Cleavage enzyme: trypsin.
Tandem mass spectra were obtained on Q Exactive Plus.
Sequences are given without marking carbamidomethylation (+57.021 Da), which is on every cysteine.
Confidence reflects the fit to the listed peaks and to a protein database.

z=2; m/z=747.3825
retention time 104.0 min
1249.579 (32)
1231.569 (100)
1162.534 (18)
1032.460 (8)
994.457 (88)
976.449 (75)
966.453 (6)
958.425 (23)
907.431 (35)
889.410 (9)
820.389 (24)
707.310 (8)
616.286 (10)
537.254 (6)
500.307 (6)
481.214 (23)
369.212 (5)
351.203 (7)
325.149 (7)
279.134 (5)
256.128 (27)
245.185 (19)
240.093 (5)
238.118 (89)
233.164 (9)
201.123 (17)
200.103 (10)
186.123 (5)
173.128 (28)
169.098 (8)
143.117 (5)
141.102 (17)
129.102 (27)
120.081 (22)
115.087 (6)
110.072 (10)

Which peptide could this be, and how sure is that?
AQGSHPELSSPASIL (confident, 99%)

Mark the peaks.
  1231.569 b13-H2O
  238.118 internal-SPA-H2O
  994.457 b10
  976.449 b10-H2O
  907.431 b9
  1249.579 b13
  173.128 internal-LS-CO
  256.128 internal-SPA
  820.389 b8
  481.214 b5
  245.185 y2
  201.123 internal-LS
  141.102 internal-PA-CO
  616.286 b13-H2O 2+
  200.103 b2
  110.072 Imm-H
  889.410 b9-H2O
  169.098 internal-PA
  707.310 b7
  500.307 y5
  537.254 b11-H2O 2+
  369.212 internal-PASI

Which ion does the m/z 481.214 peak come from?
m/z 481.214 is labelled b5, which refers to the first 5 residues (AQGSH), charge 1+.

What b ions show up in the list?
b2, b5, b7, b8, b9, b10 and b13.